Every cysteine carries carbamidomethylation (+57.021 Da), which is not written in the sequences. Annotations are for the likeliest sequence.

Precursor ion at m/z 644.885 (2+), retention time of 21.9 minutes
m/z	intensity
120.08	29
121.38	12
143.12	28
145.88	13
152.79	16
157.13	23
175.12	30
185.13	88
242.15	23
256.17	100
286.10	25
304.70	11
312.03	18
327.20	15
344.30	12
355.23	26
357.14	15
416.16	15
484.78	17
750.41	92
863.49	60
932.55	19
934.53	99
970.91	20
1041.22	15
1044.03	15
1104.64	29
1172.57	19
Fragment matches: 175.12 is y1 +R, 750.41 is y6, 863.49 is y7 +I, 934.53 is y8 +A, 1104.64 is y10 +AV, 185.13 is b2 +LA, 256.17 is b3 +A, 355.23 is b4 +V, 157.13 is a2, 242.15 is internal AAV, 120.08 is Imm-F
Leading candidate: LAAVAIFSLIDR [very strong, 99%]
Modified residues: none
Bond coverage: 6 of 11
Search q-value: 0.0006
Protein match: ABC transporter B family member 2 (abcB2, Q54BT3)
Location: 1127-1138
Residues the ladder does not order: L1-A2, F7-D11

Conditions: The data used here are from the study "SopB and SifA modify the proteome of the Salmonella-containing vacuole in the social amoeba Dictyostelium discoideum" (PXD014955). Species in the dataset: Dictyostelium discoideum and Salmonella enterica subsp. enterica serovar Typhimurium str. 14028S. Digestion protease: trypsin. Fragment spectra were generated by HCD and measured on Q Exactive.